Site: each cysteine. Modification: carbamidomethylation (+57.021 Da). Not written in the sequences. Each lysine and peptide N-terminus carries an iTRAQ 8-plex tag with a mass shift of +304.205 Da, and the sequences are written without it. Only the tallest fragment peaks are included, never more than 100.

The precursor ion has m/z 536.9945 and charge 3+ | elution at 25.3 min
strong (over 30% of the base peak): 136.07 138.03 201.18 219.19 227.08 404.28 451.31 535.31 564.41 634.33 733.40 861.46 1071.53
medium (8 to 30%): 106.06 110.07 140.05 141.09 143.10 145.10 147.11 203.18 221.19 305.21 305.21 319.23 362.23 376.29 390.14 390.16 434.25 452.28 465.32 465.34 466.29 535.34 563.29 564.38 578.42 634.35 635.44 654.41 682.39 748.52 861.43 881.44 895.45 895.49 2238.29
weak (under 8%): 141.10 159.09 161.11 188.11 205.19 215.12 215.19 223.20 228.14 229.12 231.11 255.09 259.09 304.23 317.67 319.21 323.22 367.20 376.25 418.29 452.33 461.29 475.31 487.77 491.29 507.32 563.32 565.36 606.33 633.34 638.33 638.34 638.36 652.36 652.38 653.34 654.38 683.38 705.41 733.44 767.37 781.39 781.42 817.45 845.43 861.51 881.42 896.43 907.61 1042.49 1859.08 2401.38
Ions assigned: 451.31 [y1 +K]; 564.41 [y2 +L]; 635.44 [y3 +A]; 748.52 [y4 +L]; 434.25 [b1 +E]; 563.29 [b2 +E]; 634.33 [b3 +A]; 733.40 [b4 +V]; 861.46 [b5 +Q]; 535.31 [a2]; 606.33 [a3]; 305.21 [intact tag]
First choice: EEAVQLALK (99%)
Monoisotopic mass: 1607.9708 Da; Intensity explained: 28%; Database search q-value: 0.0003; Observed mass: 1607.962 Da

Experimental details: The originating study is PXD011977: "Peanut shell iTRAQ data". The sample was taken from Arachis hypogaea. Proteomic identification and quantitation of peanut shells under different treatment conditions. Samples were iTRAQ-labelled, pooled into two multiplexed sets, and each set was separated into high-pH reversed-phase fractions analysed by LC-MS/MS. Proteolytic enzyme: trypsin. Spectra from TripleTOF 5600.